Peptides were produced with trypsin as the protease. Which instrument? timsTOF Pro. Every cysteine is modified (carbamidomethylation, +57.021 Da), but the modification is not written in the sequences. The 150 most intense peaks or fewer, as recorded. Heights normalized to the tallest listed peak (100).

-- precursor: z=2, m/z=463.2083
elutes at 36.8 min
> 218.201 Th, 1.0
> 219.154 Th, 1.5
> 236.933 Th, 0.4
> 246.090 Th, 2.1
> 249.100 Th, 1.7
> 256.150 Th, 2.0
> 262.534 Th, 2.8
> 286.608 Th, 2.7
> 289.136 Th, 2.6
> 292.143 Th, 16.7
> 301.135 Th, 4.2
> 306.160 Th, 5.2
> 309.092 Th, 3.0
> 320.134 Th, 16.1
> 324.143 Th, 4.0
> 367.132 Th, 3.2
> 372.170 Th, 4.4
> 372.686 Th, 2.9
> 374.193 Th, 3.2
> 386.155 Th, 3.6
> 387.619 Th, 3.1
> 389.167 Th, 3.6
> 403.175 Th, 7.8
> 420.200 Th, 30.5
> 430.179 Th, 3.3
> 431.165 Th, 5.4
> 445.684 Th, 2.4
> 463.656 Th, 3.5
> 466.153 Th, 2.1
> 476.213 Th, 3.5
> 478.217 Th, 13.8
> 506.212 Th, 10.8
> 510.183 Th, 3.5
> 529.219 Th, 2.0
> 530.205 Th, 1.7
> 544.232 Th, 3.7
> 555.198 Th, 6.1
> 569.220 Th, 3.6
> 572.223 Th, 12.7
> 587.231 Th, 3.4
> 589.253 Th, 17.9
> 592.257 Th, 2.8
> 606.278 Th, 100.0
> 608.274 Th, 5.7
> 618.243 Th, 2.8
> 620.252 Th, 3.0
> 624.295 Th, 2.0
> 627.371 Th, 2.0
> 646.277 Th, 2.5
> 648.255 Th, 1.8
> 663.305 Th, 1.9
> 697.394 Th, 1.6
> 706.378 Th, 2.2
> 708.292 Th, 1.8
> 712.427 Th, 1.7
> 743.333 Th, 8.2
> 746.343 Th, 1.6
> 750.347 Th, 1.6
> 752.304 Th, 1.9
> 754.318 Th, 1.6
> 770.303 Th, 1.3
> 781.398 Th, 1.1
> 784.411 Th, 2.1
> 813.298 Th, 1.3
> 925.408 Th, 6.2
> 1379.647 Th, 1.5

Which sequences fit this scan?
[Gln->pyro-Glu]-QAHWNMR (0.99)

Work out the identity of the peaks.
y4 (606.278), y3 (420.200), y4-NH3 (589.253), a3 (292.143), b3 (320.134), a4 (478.217), b4 (506.212), y5 (743.333), y3-NH3 (403.175), precursor (925.408), y2 (306.160), y5^2 (372.170), internal HW (324.143), b5 (620.252), a5 (592.257), y2-NH3 (289.136), internal NM (246.090)

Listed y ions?
y2, y3, y4 and y5.

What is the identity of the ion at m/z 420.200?
For m/z 420.200, the assignment is y3: the last 3 residues (NMR), charge 1+.